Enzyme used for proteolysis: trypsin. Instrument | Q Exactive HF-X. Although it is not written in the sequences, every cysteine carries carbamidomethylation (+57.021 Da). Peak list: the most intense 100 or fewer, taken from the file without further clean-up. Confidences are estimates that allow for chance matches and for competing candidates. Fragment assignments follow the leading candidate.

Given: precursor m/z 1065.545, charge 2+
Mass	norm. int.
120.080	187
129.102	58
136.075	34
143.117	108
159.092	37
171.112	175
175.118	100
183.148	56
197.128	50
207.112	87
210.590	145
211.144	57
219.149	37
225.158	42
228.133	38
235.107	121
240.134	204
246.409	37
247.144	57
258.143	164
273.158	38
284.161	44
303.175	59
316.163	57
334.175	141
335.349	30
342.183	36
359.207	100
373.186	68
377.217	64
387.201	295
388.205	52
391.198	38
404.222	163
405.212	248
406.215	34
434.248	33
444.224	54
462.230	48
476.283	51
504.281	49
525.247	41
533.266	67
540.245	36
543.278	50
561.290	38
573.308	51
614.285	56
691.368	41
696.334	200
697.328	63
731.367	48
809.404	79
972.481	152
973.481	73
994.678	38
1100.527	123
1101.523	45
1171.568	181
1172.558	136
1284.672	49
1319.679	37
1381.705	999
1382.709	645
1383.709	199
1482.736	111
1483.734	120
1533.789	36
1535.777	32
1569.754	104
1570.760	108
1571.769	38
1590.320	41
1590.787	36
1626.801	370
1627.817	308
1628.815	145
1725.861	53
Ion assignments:
ion	m/z
imm(F)	120.080
imm(Y)	136.075
a2	143.117
b2	171.112
y1	175.118
internal PI-CO	183.148
internal SF-CO	207.112
internal PI	211.144
internal FV-CO	219.149
internal SF	235.107
b3-H2O	240.134
internal FV	247.144
b3	258.143
y3	303.175
internal VSF-H2O	316.163
internal VSF	334.175
a4	377.217
b4-H2O	387.201
b4-H2O isotope	388.205
internal SFVG	391.198
y4	404.222
b4	405.212
b4 isotope	406.215
a5	476.283
b5	504.281
y5	533.266
b6	561.290
y12²⁺	691.368
y6	696.334
b8-H2O	731.367
y7	809.404
y8	972.481
y8 isotope	973.481
y9	1100.527
y9 isotope	1101.523
y10	1171.568
y11	1284.672
y12	1381.705
y12 isotope	1382.709
y12 2nd isotope	1383.709
y13	1482.736
y13 isotope	1483.734
y15	1626.801
y15 isotope	1627.817
y15 2nd isotope	1628.815
y16	1725.861
Candidates:
  AVSFVGSTPIAQYIYETGAR (99%)
Monoisotopic mass: 2129.0793 Da; Backbone bonds with an ion: 17 of 19; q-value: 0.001